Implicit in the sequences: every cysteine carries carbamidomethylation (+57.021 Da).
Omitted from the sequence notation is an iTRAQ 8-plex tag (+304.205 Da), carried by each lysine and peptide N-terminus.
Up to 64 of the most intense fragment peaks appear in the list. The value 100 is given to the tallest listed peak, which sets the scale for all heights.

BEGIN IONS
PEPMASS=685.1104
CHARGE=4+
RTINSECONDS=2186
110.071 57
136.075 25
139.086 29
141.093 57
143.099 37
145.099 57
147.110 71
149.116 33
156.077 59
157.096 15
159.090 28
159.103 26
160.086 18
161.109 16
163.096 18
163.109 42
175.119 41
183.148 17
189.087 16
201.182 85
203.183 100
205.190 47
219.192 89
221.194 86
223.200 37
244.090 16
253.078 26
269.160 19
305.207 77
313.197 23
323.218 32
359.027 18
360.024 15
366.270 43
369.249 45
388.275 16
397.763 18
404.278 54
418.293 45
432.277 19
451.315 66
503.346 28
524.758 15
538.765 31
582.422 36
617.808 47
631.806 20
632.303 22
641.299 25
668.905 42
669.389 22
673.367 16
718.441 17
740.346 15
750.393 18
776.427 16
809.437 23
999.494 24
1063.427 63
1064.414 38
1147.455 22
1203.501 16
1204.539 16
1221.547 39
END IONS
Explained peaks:
m/z 156.077: y1 +H
m/z 269.160: y2 +I
m/z 740.346: y6
m/z 404.278: b1 +V
m/z 503.346: b2 +V
m/z 668.905: b7++
m/z 718.441: b8++ +V
m/z 110.071: immonium H
Match: VVSADQKVESCSVQDVEIH
Chance of being right: 85%
Modified residues: only the fixed ones
Theoretical neutral mass: 2736.4214 Da
Error: -3.2 ppm
Explained intensity: 13%
Peptide ends: one end was not made by the enzyme
Order not fixed by the main ion series: S3-K7, E9-V13, Q14-E17

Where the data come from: The sample was obtained from Penaeus vannamei. Conditions of this sample: material: hepatopancreas; treatment: white spot syndrome virus infection; time: 12 h post infection. enzyme=trypsin. Which instrument? Q Exactive HF.